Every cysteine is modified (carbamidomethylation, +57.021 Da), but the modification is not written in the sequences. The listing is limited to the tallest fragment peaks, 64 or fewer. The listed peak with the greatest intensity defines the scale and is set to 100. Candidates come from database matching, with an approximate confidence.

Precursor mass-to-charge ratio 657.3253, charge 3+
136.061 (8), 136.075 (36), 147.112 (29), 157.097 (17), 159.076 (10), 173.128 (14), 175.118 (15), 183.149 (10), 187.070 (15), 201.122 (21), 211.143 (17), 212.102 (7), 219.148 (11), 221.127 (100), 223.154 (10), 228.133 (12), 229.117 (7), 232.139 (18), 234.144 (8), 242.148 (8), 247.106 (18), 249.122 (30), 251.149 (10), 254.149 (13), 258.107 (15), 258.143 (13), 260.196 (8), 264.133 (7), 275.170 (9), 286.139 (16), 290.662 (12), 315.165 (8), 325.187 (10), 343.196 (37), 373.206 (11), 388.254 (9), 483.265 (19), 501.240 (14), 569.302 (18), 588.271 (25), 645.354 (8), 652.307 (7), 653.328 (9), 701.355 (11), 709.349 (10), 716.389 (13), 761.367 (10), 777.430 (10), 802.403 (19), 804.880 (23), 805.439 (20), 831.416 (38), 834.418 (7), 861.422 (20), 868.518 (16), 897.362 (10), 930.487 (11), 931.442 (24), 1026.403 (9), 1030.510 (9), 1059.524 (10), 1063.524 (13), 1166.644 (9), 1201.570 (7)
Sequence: TFLSSEELTQHQPTHSK
Match confidence: 0.99
Calculated monoisotopic mass: 1968.9541 Da | Matched intensity: 31% | Bonds covered: 9 of 16 | Protein match: Putative zinc finger protein 66 (znf576.2, A0A671XIS4) | Stretches of unproven order: T1-F2, S5-E6, E7-L8, T9-Q10, H11-Q12, P13-H15
Ion assignments: 147.112 [y1], 221.127 [a2], 234.144 [y2], 249.122 [b2], 325.187 [int. LTQ-H2O], 343.196 [int. LTQ], 569.302 [y5], 653.328 [y11++], 761.367 [y13++], 804.880 [y14++], 834.418 [y7], 861.422 [y15++], 1063.524 [y9]

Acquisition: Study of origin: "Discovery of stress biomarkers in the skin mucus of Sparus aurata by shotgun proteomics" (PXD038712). The sample originates from Sparus aurata. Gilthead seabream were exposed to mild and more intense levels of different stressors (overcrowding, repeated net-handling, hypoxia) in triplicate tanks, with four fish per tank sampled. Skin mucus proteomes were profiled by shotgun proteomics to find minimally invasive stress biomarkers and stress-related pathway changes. The protease used was trypsin. The data come from Q Exactive.